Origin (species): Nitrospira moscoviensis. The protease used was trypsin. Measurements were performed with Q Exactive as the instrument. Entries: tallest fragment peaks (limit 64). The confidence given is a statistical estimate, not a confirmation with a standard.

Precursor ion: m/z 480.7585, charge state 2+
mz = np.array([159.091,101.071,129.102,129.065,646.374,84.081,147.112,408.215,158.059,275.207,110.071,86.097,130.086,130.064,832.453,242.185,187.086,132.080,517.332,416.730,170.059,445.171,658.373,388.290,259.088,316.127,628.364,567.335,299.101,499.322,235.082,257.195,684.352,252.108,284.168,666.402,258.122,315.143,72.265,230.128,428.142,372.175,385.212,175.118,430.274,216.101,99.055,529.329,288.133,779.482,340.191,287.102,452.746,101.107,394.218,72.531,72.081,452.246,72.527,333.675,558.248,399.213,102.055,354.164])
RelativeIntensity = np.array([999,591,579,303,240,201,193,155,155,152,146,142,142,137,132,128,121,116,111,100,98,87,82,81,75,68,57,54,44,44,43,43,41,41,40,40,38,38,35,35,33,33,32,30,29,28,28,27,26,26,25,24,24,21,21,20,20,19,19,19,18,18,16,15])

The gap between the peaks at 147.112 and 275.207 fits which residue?
The two peaks differ by 128.095; this matches lysine (K), residue mass 128.095.

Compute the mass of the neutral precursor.
By the relation M = (m/z − 1.00728) × 2, M is 959.502 Da.

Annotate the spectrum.
84.081	imm(K-NH3)
86.097	imm(L/I)
101.071	a2
101.107	imm(K)
102.055	imm(E)
129.065	b2
129.102	y1-H2O
130.086	y1-NH3
147.112	y1
159.091	imm(W)
230.128	int. AW-CO
242.185	int. LK
257.195	y2-H2O
258.122	int. AW
275.207	y2
288.133	int. WE-CO
315.143	b3
316.127	int. WE
354.164	int. EEL-H2O
372.175	int. EEL
388.290	y3
408.215	y6-NH3++
416.730	y6++
445.171	int. WEE
452.246	y7++
499.322	y4-H2O
517.332	y4
628.364	y5-H2O
646.374	y5
832.453	y6

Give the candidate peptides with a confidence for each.
1. GAWEELKK	confident
Likely interfering peptide: NHTATHLVHAALR/3 at m/z 480.93, with y1 175.118, b2 252.108, y4 430.274, y5 567.335, y6 666.402, y7 779.482